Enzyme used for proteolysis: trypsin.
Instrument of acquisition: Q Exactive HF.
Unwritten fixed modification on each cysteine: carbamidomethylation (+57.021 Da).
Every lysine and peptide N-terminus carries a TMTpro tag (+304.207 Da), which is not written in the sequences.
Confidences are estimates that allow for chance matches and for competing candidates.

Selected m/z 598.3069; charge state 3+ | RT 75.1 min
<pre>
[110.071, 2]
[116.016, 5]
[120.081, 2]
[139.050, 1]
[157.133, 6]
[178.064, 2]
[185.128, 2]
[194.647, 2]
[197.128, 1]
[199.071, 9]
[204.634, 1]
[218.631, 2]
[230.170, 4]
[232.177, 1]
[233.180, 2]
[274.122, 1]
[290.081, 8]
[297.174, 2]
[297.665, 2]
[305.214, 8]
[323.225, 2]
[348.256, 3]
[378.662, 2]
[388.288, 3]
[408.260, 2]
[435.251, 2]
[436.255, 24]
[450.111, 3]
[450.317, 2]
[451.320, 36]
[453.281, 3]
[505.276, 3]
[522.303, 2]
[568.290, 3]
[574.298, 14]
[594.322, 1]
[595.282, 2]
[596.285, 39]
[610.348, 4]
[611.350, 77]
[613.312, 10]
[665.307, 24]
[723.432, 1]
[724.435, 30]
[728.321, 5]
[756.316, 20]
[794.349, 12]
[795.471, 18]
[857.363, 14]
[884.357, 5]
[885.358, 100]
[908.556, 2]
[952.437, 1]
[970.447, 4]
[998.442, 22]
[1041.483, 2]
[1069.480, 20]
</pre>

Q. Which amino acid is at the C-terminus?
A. The residue is lysine (K).

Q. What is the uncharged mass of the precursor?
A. The m/z less the proton mass (1.00728), all multiplied by 3, is 1791.899 Da.

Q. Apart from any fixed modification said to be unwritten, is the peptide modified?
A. No, none.

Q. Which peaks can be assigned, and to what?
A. internal LA-CO (157.133) | internal LA (185.128) | internal LC (274.122) | internal CE (290.081) | y2-NH3++ (297.665) | whole tag (305.214) | a1 (408.260) | b1 (436.255) | internal CCE (450.111) | y1 (451.320) | a2 (568.290) | y2-NH3 (594.322) | b2 (596.285) | y2 (611.350) | y3 (724.435) | a3 (728.321) | b3 (756.316) | y4 (795.471) | a4 (857.363) | b4 (885.358) | y5 (908.556) | a5 (970.447) | b5 (998.442) | a6 (1041.483) | b6 (1069.480)

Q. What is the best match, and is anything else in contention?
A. MCCELALCK (almost certain, 99%)